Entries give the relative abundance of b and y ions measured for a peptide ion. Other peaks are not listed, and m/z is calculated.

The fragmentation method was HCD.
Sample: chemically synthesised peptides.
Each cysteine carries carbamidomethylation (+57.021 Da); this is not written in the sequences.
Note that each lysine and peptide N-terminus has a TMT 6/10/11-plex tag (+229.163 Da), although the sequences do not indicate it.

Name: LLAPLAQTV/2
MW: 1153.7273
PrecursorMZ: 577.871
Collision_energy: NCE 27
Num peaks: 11
118.09 50 y1
219.13 769 y2
343.25 30 b1
347.19 90 y3
456.34 110 b2
527.38 719 b3
624.43 30 b4
628.37 40 y6
737.51 979 b5
808.55 999 b6
936.61 659 b7

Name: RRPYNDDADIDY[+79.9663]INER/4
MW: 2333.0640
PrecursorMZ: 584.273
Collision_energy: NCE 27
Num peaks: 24
175.12 70 y1
266.15 30 y4++
304.16 70 y2
344.52 40 b6+++
382.87 50 b7+++
406.55 20 b8+++
418.20 420 y3
444.89 589 b9+++
445.18 70 y6++
482.58 70 b10+++
501.72 80 y7++
516.28 60 b6++
520.92 549 b11+++
531.29 230 y4
573.80 80 b7++
601.93 190 b12+++
609.31 60 b8++
666.83 999 b9++
723.37 200 b10++
774.32 200 y5
780.88 280 b11++
889.35 230 y6
902.40 140 b12++
1002.43 20 y7

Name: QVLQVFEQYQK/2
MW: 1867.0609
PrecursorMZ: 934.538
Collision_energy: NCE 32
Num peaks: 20
358.23 999 b1
376.28 719 y1
457.30 889 b2
504.33 589 y2
570.38 699 b3
667.40 380 y3
698.44 859 b4
795.46 340 y4
797.51 609 b5
924.50 290 y5
944.58 220 b6
1071.57 589 y6
1073.62 280 b7
1170.64 310 y7
1201.68 160 b8
1298.69 270 y8
1364.74 90 b9
1411.78 280 y9
1492.80 80 b10
1510.85 210 y10

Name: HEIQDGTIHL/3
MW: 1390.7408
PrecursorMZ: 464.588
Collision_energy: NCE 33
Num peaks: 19
132.10 30 y1
184.12 50 b1++
242.15 30 y4++
248.64 260 b2++
269.16 559 y2
305.18 100 b3++
367.23 460 b1
369.21 120 b4++
382.24 80 y3
426.72 80 b5++
455.24 60 b6++
496.27 999 b2
505.76 40 b7++
540.31 120 y5
609.36 320 b3
655.34 180 y6
737.41 30 b4
783.40 60 y7
1010.51 30 b7

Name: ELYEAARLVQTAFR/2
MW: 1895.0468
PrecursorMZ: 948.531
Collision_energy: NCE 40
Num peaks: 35
175.12 809 y1
322.19 100 y2
359.21 999 b1
393.22 80 y3
472.30 519 b2
494.27 80 y4
531.31 20 y9++
531.79 90 b7++
566.83 190 y10++
588.33 30 b8++
622.33 130 y5
631.35 30 y11++
635.36 360 b3
637.87 40 b9++
701.90 110 b10++
712.89 40 y12++
721.40 150 y6
752.42 130 b11++
764.40 569 b4
769.43 290 y13++
787.94 140 b12++
834.48 250 y7
835.44 330 b5
861.47 140 b13++
906.48 220 b6
1061.62 30 y9
1062.58 70 b7
1132.66 60 y10
1175.66 30 b8
1261.70 20 y11
1274.73 40 b9
1402.79 30 b10
1424.76 20 y12
1503.84 30 b11
1537.85 30 y13

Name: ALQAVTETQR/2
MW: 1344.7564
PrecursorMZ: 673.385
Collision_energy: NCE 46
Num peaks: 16
175.12 999 y1
301.21 729 b1
303.18 100 y2
404.23 220 y3
414.29 390 b2
533.27 50 y4
542.35 849 b3
613.39 639 b4
634.32 50 y5
712.46 210 b5
733.38 50 y6
804.42 80 y7
813.50 50 b6
942.55 30 b7
1045.56 50 y9
1171.65 30 b9

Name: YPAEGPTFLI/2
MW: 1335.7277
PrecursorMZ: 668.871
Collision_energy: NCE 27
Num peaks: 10
245.19 574 y2
392.25 85 y3
393.23 128 b1
561.32 276 b3
690.37 723 b4
747.39 553 b5
944.51 64 y9
945.49 829 b7
1092.56 999 b8
1205.64 85 b9

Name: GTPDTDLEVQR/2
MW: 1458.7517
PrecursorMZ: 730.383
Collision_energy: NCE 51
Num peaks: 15
175.12 999 y1
287.19 519 b1
303.18 140 y2
388.24 559 b2
402.25 240 y3
531.29 40 y4
600.32 410 b4
644.37 260 y5
701.37 50 b5
759.40 30 y6
816.39 679 b6
860.45 60 y7
929.48 30 b7
975.47 20 y8
1058.52 30 b8

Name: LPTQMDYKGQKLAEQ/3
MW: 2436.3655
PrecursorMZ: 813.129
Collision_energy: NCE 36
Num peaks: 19
147.08 50 y1
343.25 999 b1
541.35 40 b3
669.41 60 b4
680.42 60 y8++
718.40 80 b8++
746.92 30 b9++
761.95 599 y9++
800.45 40 b5
810.94 40 b10++
817.50 60 y5
819.47 90 y10++
884.99 50 y11++
915.48 220 b6
945.56 30 y6
949.02 60 y12++
999.54 70 y13++
1002.58 160 y7
1048.07 729 y14++

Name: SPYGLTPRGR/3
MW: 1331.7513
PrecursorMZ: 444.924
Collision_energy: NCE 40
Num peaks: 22
175.12 260 y1
232.14 170 y2
243.15 130 y4++
293.67 30 y5++
317.20 999 b1
350.22 10 y6++
378.73 60 y7++
414.26 60 b2
460.26 100 y8++
485.29 140 y4
508.79 440 y9++
551.32 40 b8++
577.32 210 b3
579.83 30 b9++
586.34 60 y5
634.34 979 b4
699.43 20 y6
747.42 140 b5
756.45 130 y7
848.47 20 b6
919.51 90 y8
1016.56 30 y9